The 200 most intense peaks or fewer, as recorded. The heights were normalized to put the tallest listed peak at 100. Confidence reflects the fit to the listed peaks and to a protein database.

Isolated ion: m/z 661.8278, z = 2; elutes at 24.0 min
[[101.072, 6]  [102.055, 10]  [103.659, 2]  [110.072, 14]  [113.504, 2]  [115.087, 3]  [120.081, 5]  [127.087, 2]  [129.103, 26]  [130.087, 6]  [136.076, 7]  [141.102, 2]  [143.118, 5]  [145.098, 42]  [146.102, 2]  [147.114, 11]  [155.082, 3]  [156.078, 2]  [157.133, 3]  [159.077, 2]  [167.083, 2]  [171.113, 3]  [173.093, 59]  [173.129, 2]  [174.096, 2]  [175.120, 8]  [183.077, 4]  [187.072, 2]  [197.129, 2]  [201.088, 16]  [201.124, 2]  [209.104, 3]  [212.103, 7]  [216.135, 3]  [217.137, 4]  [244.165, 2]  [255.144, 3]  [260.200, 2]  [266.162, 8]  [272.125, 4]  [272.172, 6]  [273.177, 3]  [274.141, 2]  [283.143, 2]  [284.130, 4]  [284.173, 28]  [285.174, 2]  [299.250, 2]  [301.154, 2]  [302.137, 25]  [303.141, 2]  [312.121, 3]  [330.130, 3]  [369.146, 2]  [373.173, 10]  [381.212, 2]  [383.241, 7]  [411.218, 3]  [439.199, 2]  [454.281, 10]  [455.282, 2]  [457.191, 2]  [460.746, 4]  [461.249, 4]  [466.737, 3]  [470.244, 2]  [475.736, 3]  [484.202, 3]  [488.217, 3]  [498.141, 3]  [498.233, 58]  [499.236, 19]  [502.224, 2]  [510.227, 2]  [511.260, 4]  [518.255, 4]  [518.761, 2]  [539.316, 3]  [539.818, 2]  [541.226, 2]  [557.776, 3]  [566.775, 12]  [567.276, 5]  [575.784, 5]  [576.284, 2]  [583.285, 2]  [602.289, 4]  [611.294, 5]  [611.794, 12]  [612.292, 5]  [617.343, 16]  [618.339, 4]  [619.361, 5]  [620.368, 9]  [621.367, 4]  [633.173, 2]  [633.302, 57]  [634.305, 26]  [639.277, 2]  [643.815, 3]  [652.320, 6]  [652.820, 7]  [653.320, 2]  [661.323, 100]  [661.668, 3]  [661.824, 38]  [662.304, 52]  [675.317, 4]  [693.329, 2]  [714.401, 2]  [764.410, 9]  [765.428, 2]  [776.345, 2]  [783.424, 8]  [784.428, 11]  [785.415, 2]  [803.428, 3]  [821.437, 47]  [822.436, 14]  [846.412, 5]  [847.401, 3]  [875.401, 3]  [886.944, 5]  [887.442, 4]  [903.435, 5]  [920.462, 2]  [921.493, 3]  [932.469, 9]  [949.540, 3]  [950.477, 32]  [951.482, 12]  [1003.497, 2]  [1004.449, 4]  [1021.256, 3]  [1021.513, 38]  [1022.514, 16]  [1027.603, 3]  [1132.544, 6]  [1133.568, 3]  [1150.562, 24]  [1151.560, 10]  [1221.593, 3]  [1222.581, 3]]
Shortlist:
* TAEAEGFYAVHK | 99%
Modifications: none; Share of listed intensity explained: 54%; Bond coverage: 11 of 11; Protein match: Nucleoside diphosphate kinase (ndk, A0A4V0YQQ5); Residues: 42-53; Measured neutral mass: 1321.641 Da; Peptide ends: one end was not made by the enzyme; Order not fixed by the main ion series: none
What each peak is:
102.06  imm(E)
110.07  imm(H)
120.08  imm(F)
129.10  y1-H2O
130.09  y1-NH3
136.08  imm(Y)
143.12  internal-AV-CO
145.10  a2
146.10  a2 iso1
147.11  y1
155.08  b2-H2O
159.08  internal-EG-CO
171.11  internal-AV
173.09  b2
174.10  b2 iso1
183.08  internal-AE-H2O
187.07  internal-EG
201.09  internal-AE
266.16  y2-H2O
272.13  internal-AEA
274.14  a3
284.13  b3-H2O
284.17  y2
285.17  y2 iso1
302.14  b3
303.14  b3 iso1
312.12  internal-EAE-H2O
330.13  internal-EAE
373.17  b4
383.24  y3
411.22  y7²⁺
439.20  internal-GFYA
454.28  y4
455.28  y4 iso1
466.74  y8-H2O²⁺
475.74  y8²⁺
484.20  b5-H2O
502.22  b5
511.26  y9²⁺
541.23  b6-H2O
566.78  y10-H2O²⁺
567.28  y10-H2O²⁺ iso1
575.78  y10²⁺
576.28  y10²⁺ iso1
602.29  y11-H2O²⁺
611.29  y11²⁺
617.34  y5
652.82  prec-H2O²⁺
653.32  prec-H2O²⁺ iso1
661.82  prec²⁺
764.41  y6
821.44  y7
822.44  y7 iso1
932.47  y8-H2O
950.48  y8
951.48  y8 iso1
1003.50  y9-H2O
1021.51  y9
1022.51  y9 iso1
1132.54  y10-H2O
1150.56  y10
1151.56  y10 iso1
1221.59  y11

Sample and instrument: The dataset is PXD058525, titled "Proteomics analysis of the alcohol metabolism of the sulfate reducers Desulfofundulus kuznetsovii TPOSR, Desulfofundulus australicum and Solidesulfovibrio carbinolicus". Conditions of this sample: material: cells; genotype: wild type; treatment: electron donor: methanol; dose: 20 mM; medium: sulfate basal medium with cobalt and vitamin B12; time: mid-exponential phase. Digestion protease: trypsin. The fragmentation method was HCD, and the measurements were made on Orbitrap Exploris 480.